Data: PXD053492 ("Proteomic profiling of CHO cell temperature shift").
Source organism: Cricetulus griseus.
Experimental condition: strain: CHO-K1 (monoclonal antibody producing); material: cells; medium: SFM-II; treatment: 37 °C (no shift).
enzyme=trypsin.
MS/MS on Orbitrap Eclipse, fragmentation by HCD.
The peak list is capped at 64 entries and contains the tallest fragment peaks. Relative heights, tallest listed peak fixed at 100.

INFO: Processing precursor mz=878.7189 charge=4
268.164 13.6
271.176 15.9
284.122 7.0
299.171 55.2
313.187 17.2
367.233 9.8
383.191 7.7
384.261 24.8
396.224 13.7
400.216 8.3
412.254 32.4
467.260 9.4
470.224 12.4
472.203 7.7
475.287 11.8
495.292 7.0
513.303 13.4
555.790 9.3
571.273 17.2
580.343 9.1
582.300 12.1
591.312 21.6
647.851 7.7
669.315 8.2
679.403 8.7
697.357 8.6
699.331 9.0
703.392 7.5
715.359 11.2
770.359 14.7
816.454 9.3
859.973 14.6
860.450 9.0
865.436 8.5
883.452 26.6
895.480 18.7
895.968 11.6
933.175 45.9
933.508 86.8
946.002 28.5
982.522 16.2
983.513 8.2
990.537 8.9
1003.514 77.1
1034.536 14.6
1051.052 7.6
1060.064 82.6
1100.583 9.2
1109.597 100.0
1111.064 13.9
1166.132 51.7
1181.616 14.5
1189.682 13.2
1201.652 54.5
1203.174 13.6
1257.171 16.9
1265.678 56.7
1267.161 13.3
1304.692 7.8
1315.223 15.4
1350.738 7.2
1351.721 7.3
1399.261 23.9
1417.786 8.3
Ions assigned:
1109.597  y21^2
933.508  y27^3 M+1
1060.064  y20^2
1003.514  y19^2
1265.678  y24^2
299.171  b4
1201.652  y23^2
1166.132  y22^2
933.175  y27^3
412.254  b5
946.002  y18^2
883.452  b10
384.261  a5
1399.261  y27^2
895.480  y17^2
313.187  int QAI
1257.171  y24-NH3^2
982.522  b11
271.176  a4
1315.223  y25^2
1181.616  b13
396.224  int PAVQ
268.164  int PAV
513.303  b6
1189.682  y11
475.287  y4
715.359  b8
467.260  int PAVQA
816.454  y15^2
1100.583  y21-H2O^2
580.343  int PAVQAI
990.537  y9
697.357  b8-H2O
865.436  b10-H2O
1417.786  y13
1304.692  y12
383.191  int DPAV
1051.052  y20-H2O^2
703.392  y6
1350.738  y26^2
495.292  b6-H2O
284.122  int DPA
Suggested sequence: GVAALTSDPAVQAIVLDTASDVLDKASSLIDEAKK
Estimated confidence: high, 99%
Modifications: none
Molecular formula: C152H259N39O55
Mass error: -5.8 ppm
Organism: Cricetulus griseus
Order not shown by the fragments: G1-A4, S7-D8, A19-S20, D21-V22, K25-A26, S27-L29, I30-D31, E32-K35